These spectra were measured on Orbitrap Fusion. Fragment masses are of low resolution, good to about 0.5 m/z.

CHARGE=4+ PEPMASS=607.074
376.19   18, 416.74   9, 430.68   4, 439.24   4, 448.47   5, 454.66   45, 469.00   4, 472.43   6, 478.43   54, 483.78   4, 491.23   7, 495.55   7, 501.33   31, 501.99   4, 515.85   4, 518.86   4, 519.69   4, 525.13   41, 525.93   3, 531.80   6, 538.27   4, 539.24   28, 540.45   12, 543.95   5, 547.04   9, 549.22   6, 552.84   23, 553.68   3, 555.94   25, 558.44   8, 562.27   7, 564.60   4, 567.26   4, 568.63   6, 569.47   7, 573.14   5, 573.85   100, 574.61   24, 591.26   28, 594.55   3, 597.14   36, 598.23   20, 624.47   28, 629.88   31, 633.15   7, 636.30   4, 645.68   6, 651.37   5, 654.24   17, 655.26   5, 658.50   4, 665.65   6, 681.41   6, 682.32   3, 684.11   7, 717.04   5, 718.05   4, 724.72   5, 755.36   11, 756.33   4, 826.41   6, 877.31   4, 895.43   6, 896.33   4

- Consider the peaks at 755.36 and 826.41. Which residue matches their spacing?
  The peaks are 71.05 apart, matching alanine (A) with residue mass 71.04.

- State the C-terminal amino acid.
  Residue: lysine (K).

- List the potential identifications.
  [+229.1629]-TK[+229.1629]PPLDHNAS[+79.9663]ATDYK[+229.1629] (prob. 90%); else [+229.1629]-TK[+229.1629]PPLDHNASAT[+79.9663]DYK[+229.1629] (prob. 5%)

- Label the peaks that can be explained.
  b9+++ at 478.43 | b8+++ at 454.66 | b11-H3PO4+++ at 525.13 | b13-H3PO4+++ at 597.14 | b13+++ at 629.88 | b10-H3PO4+++ at 501.33 | b7++ at 624.47 | y2 at 539.24 | b12+++ at 591.26 | b6++ at 555.94 | y1 at 376.19 | y3 at 654.24 | y4 at 755.36 | b7+++ at 416.74 | y5 at 826.41 | y3 13C at 655.26 | y4 13C at 756.33

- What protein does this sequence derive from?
  Supervillin (SVIL, O95425), residues 896 to 910.

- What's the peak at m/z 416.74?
  m/z 416.74 is assigned as b7+++, that is, the first 7 residues (TKPPLDH), charge 3+.